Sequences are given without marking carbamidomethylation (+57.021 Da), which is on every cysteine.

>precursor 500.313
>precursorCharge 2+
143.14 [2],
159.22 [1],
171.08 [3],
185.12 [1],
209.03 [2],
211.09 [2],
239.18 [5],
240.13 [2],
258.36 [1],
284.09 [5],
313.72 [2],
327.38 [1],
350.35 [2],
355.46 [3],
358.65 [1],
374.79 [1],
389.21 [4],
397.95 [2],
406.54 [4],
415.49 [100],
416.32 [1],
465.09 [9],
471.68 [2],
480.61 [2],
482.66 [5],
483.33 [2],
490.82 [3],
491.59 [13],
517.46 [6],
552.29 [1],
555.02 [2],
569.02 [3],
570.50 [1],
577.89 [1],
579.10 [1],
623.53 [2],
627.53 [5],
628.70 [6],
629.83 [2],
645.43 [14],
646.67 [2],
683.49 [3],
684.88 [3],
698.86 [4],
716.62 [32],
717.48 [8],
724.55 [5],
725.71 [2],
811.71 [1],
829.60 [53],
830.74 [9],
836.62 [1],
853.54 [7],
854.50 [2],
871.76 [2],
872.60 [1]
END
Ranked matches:
* AVLAQKIEK, almost certain, 99%
Molecular formula: C45H82N12O13
Calculated monoisotopic mass: 998.6124 Da
Matched intensity: 78%
Bonds covered: 8 of 8
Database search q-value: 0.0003
Protein's organism: Homo sapiens
Observed mass: 998.611 Da
Residues the ladder does not order: none
Peak labels: 389.21 [y3]; 517.46 [y4]; 645.43 [y5]; 716.62 [y6]; 829.60 [y7]; 415.49 [y7 2+]; 465.09 [y8 2+]; 171.08 [b2]; 284.09 [b3]; 355.46 [b4]; 483.33 [b5]; 724.55 [b7]; 853.54 [b8]; 627.53 [y5-H2O]; 491.59 [p-H2O 2+]; 717.48 [y6 isotope]; 725.71 [b7 isotope]; 830.74 [y7 isotope]; 854.50 [b8 isotope]

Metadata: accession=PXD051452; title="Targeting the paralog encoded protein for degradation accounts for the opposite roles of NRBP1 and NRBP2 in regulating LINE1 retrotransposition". The sample under study is from Homo sapiens. Sample conditions: strain: MCF-7; material: cells; extract: immunoprecipitate, in-gel trypsin digest. Proteolysis was carried out with trypsin. The fragment scans are low resolution (about ±0.5 m/z).